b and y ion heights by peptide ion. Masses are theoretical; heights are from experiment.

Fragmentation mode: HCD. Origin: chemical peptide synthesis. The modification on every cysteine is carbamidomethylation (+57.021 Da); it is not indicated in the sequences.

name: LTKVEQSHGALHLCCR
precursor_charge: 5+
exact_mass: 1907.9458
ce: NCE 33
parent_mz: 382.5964
| Product m/z | RelativeIntensity | Annotation |
| :--- | :--- | :--- |
| 175.119 | 340 | y1 |
| 335.150 | 247 | y2 |
| 373.165 | 524 | y5(2+) |
| 375.180 | 237 | y9(3+) |
| 404.190 | 108 | y10(3+) |
| 429.707 | 152 | y6(2+) |
| 489.891 | 167 | y12(3+) |
| 493.737 | 572 | y8(2+) |
| 495.180 | 974 | y3 |
| 522.914 | 190 | y13(3+) |
| 526.280 | 86 | b10(2+) |
| 562.266 | 564 | y9(2+) |
| 605.782 | 381 | y10(2+) |
| 608.264 | 999 | y4 |
| 669.811 | 170 | y11(2+) |
| 734.333 | 323 | y12(2+) |
| 745.323 | 485 | y5 |
| 858.407 | 108 | y6 |
| 929.444 | 97 | y7 |
| 986.466 | 408 | y8 |
| 1123.525 | 66 | y9 |

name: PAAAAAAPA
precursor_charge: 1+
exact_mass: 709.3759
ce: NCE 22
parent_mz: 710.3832
| Product m/z | RelativeIntensity | Annotation |
| :--- | :--- | :--- |
| 169.097 | 56 | b2 |
| 240.134 | 66 | b3 |
| 258.145 | 140 | y3 |
| 311.171 | 162 | b4 |
| 329.182 | 144 | y4 |
| 382.208 | 163 | b5 |
| 400.219 | 847 | y5 |
| 453.246 | 999 | b6 |
| 621.336 | 570 | b8 |

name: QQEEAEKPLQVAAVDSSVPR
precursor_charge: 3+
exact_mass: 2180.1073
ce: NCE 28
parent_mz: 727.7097
| Product m/z | RelativeIntensity | Annotation |
| :--- | :--- | :--- |
| 175.119 | 59 | y1 |
| 186.124 | 28 | y3(2+) |
| 257.124 | 224 | b2 |
| 272.172 | 248 | y2 |
| 371.240 | 89 | y3 |
| 380.203 | 52 | y7(2+) |
| 386.167 | 66 | b3 |
| 458.272 | 159 | y4 |
| 500.775 | 32 | y10(2+) |
| 515.210 | 27 | b4 |
| 527.264 | 67 | b9(2+) |
| 545.304 | 539 | y5 |
| 586.247 | 24 | b5 |
| 591.293 | 38 | b10(2+) |
| 640.828 | 57 | b11(2+) |
| 660.331 | 999 | y6 |
| 669.872 | 117 | y13(2+) |
| 676.346 | 78 | b12(2+) |
| 711.865 | 75 | b13(2+) |
| 715.289 | 80 | b6 |
| 733.920 | 120 | y14(2+) |
| 759.400 | 734 | y7 |
| 761.399 | 72 | b14(2+) |
| 798.441 | 106 | y15(2+) |
| 830.437 | 889 | y8 |
| 833.960 | 200 | y16(2+) |
| 843.384 | 41 | b7 |
| 898.481 | 252 | y17(2+) |
| 901.474 | 852 | y9 |
| 963.002 | 409 | y18(2+) |
| 1000.542 | 351 | y10 |
| 1027.032 | 34 | y19(2+) |
| 1128.601 | 74 | y11 |
| 1338.738 | 130 | y13 |